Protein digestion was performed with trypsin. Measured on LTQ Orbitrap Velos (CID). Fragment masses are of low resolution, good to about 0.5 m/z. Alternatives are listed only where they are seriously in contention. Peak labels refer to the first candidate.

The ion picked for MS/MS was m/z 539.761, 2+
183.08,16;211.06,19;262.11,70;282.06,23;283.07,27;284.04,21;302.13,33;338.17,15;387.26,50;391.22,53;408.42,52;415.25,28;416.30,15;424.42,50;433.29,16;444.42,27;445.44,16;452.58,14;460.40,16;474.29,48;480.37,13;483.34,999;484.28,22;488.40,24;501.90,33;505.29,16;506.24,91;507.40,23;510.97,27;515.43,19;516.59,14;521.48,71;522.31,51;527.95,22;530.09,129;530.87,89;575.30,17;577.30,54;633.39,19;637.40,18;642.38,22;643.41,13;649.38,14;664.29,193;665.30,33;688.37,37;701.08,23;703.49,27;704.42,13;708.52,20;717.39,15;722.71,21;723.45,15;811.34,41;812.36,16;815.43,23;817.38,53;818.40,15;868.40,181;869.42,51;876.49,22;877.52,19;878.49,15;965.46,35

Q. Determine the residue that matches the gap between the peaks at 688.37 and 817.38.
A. The interval measures 129.01 and matches glutamate (E), residue mass 129.04.

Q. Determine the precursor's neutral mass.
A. Neutral mass = 2 × (m/z − 1.00728) = 1077.507 Da.

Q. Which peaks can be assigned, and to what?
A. 262.11 = y2, 387.26 = a4, 391.22 = y3, 415.25 = b4, 483.34 = y9^2, 506.24 = y4, 507.40 = y4 13C, 577.30 = y5, 664.29 = y6, 665.30 = y6 13C, 688.37 = b7, 811.34 = y7, 812.36 = y7 13C, 817.38 = b8, 818.40 = b8 13C, 868.40 = y8, 869.42 = y8 13C, 965.46 = y9

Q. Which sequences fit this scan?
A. LPGFSADESR (prob. 99%)